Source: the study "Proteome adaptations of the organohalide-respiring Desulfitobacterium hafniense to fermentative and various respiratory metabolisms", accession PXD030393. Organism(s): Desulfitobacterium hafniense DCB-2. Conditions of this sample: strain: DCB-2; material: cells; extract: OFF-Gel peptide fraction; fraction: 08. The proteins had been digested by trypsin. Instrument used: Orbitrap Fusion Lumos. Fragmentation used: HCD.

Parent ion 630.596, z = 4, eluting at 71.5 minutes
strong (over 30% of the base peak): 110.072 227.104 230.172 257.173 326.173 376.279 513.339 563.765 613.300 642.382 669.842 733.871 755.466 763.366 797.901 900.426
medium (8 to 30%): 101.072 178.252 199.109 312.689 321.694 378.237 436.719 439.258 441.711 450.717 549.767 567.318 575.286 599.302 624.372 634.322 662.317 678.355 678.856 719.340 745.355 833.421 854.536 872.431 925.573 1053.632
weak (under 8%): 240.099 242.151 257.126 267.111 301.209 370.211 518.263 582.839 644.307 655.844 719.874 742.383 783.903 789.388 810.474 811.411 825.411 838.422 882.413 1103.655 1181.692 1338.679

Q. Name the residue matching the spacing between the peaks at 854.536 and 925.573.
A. Gap of 71.037 observed, consistent with residue mass 71.037 for alanine (A).

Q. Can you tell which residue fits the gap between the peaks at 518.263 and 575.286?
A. Gap of 57.023 observed, consistent with residue mass 57.021 for glycine (G).

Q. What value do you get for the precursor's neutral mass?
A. 2518.355 Da, from (m/z − 1.00728) × 4.

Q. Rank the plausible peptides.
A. [+229.1629]-AGC[+57.0215]GSTHPEVLQQAVIEHK[+229.1629] 99%

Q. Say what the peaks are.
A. 376.279 is y1, 513.339 is y2, 257.173 is y2^2, 642.382 is y3, 321.694 is y3^2, 755.466 is y4, 378.237 is y4^2, 854.536 is y5, 925.573 is y6, 1053.632 is y7, 1181.692 is y8, 810.474 is y12^2, 301.209 is b1, 518.263 is b3, 575.286 is b4, 662.317 is b5, 763.366 is b6, 900.426 is b7, 450.717 is b7^2, 563.765 is b9^2, 613.300 is b10^2, 1338.679 is b11, 669.842 is b11^2, 733.871 is b12^2, 797.901 is b13^2, 833.421 is b14^2, 624.372 is y3-H2O, 312.689 is y3-H2O^2, 582.839 is y8-NH3^2, 644.307 is b5-H2O, 745.355 is b6-H2O, 882.413 is b7-H2O, 441.711 is b7-H2O^2, 789.388 is b13-NH3^2, 634.322 is a5, 872.431 is a7, 199.109 is int. PE-CO, 227.104 is int. PE, 242.151 is int. LQ, 257.126 is int. QQ, 267.111 is int. EH, 326.173 is int. PEV, 370.211 is int. LQQ, 439.258 is int. PEVL, 567.318 is int. PEVLQ, 101.072 is Imm-Q, 110.072 is Imm-H, 230.172 is tag ion

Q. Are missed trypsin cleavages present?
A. It has none.